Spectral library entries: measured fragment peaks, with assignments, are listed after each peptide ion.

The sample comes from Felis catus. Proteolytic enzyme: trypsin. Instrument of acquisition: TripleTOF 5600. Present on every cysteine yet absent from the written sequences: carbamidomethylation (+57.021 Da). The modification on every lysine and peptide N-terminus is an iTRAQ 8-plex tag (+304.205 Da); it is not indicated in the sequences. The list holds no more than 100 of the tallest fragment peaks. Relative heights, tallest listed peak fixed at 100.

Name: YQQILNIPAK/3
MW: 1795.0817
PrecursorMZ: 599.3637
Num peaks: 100
101.074 4
129.069 2
129.106 3
136.078 9 imm(Y)
139.089 6
141.095 7
141.105 8
143.108 13
145.106 15
147.113 7
149.119 6
153.110 2
157.099 3
159.092 2
159.106 3
161.113 2
163.114 3
169.098 4
183.113 6
197.130 3
199.182 3
200.142 6
201.186 28
203.187 14
205.193 13
211.111 3
213.088 3
215.124 3
219.196 22
221.198 9
223.202 9
228.137 10
233.135 3
240.102 4
255.117 6
257.126 4
259.151 3
268.131 3
270.141 2
272.145 5
292.133 3
296.201 2
304.228 2
305.211 19 tag ion
341.221 4
376.249 6
401.226 2
418.294 3
433.269 4
440.268 6
440.286 7 a1
451.314 57 y1
463.277 4
468.274 55 b1
485.303 5
522.354 35 y2
531.373 2
532.330 4
532.350 3
533.346 3
534.328 2
548.361 3
562.343 2
565.349 3
568.330 5 a2
576.357 4
576.389 2
595.332 2
596.333 45 b2
596.339 8
613.351 5
613.365 5
613.374 4
618.403 3
619.402 86
619.407 11 y3
620.424 7
645.421 2
647.403 17
696.391 12 a3
723.385 3
724.386 100
724.398 7 b3
725.365 6
725.422 6
746.472 7
747.458 3
809.479 6 a4
837.453 25
837.478 29 b4
837.481 4
846.527 2 y5
950.518 3
950.558 12 b5
1036.601 3 a6
1064.534 3
1064.576 20
1064.613 17 b6
1177.668 4
1177.682 3 b7
ID confidence: 99%

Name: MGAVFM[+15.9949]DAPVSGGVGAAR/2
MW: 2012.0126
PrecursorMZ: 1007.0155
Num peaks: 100
141.091 7
143.102 11
145.097 7
145.108 10
175.117 19 y1
201.180 13
219.193 13
221.195 5
223.201 8
305.207 15
374.214 10 y4
387.274 5
404.283 7
408.257 10 a1
418.296 10
436.244 33
436.260 14 b1
493.273 28 b2
536.291 9
536.329 7
564.306 45 b3
564.328 15
587.315 8
587.332 12 y7
635.378 8 a4
635.412 5
657.315 5
663.358 14
663.375 21 b4
663.400 24
674.356 11 y8
679.414 5
778.420 5
782.461 18
810.409 6
810.452 21 b5
831.873 6
833.425 5
853.459 6 y10-NH3
868.459 11
870.443 6
870.472 25 y10
870.504 17
870.545 5
871.458 8
893.441 7
893.498 9
925.475 7
941.524 90 y11
942.489 9
942.544 10
954.485 5
957.517 6
966.006 6
975.014 100 parent-CH4SO^2
975.048 21
975.481 11
975.539 32
997.991 8 parent-H2O^2
998.490 12 parent-NH3^2
1056.541 9 y12
1056.603 8
1057.566 8
1072.505 19 b7
1072.558 9
1073.531 6
1079.582 9
1139.543 9
1139.593 11
1139.615 9
1143.525 8
1143.552 9 b8
1143.590 8
1144.573 10
1245.502 9
1245.552 6
1259.617 5
1286.634 12
1286.669 21
1286.710 7
1287.615 6
1287.654 10
1287.691 9
1350.632 14 y14
1350.677 13
1351.705 8
1357.794 15
1357.836 12
1357.881 20
1358.587 8
1358.669 6
1385.723 13
1385.779 8
1386.704 9
1449.704 6 y15
1449.799 7
1450.725 8
1456.782 13
1662.803 25
2013.937 20
ID confidence: 99%

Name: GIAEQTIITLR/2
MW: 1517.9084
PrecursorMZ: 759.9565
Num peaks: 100
110.072 3
139.086 2
141.094 2
143.100 2
143.110 2
145.106 3
147.110 2
149.117 1
155.091 2
161.109 1
175.119 7 y1
201.183 8
203.184 4
205.191 3
215.141 2
219.193 5
223.202 2
271.176 2 y2-NH3
288.204 3 y2
305.212 3 tag ion
362.231 11 b1
383.187 1
389.255 2 y3
418.293 1
434.250 2
447.317 4 a2
451.305 4
451.322 4
468.280 3
475.299 1
475.317 8 b2
502.342 2 y4
546.351 4 b3
567.334 2
567.355 1
615.415 2 y5
675.390 3 b4
675.409 2
698.365 3
698.397 2
716.469 1 y6
751.931 1
803.461 3 b5
811.463 6
844.515 4 y7
844.542 3
886.477 2
886.504 1 b6-H2O
904.495 3 b6
904.527 2
973.547 3
973.577 2 y8
974.563 1
999.553 1
999.589 1 b7-H2O
1017.584 2 b7
1044.576 6
1044.610 9 y9
1044.637 2
1045.554 1
1045.599 2
1130.659 2 b8
1157.677 3 y10
1157.704 2
1157.732 2
1170.682 2
1196.711 2
1199.577 2
1199.708 1
1214.621 4
1214.702 35 b9-NH3
1214.748 17
1215.669 6
1215.781 1
1216.619 3
1216.690 3
1296.710 2
1296.747 2
1297.743 2
1298.690 1
1300.690 2
1300.722 3
1300.765 3
1352.764 1
1357.802 2
1358.775 1
1358.840 1
1370.787 3
1371.762 2
1371.850 2
1372.794 1
1374.791 2
1374.830 3
1376.789 3
1376.839 4
1475.861 1
1500.883 2
1517.781 1
1518.914 100 parent
1519.712 1
ID confidence: 99%

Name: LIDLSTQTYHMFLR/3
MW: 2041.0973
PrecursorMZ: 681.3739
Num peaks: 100
110.072 66 imm(H)
129.102 23
136.076 29 imm(Y)
143.098 17
143.117 28
145.104 34
147.111 25
163.106 19
175.122 30 y1
181.106 15
199.182 17
201.182 47
203.180 25
205.190 22
219.195 30
227.174 19
304.229 14
305.212 30 tag ion
314.170 19
383.171 12
390.302 11 a1
402.181 14
418.291 100 b1
418.305 33
435.274 24 y3
451.303 20
451.318 39
458.256 11
516.279 8
517.357 14
531.376 28 b2
531.413 10
532.295 11
532.363 9
548.359 8
549.298 10
564.405 20
566.290 28
566.314 28 y4
576.313 9
579.342 9
580.338 11
586.294 9
606.280 8
608.331 9
614.385 11
632.294 8
632.353 11
638.282 8
643.299 8
644.471 14
645.404 14
646.386 37
646.409 72 b3
646.441 19
653.375 8
655.357 8
656.289 8
670.352 9
685.436 22
690.334 11 y11-NH3^2
692.470 10
694.412 8
703.362 28 y5
703.395 14
705.382 8
715.493 9
758.505 12
759.473 26 b4
760.490 7
766.343 8
774.487 8
779.470 13
780.392 8
797.453 7
822.485 9
828.500 16 b5-H2O
834.429 8
844.549 22
846.517 15 b5
866.422 24 y6
867.448 11
869.477 8
906.567 7
929.575 9 b6-H2O
933.448 11
947.600 9
958.579 9
967.479 51 y7
969.420 10
976.486 8
1083.511 8
1095.550 15 y8
1096.571 12
1161.588 8
1197.553 14
1248.575 11
1268.566 8
1283.610 14 y10
1284.656 10
ID confidence: 99%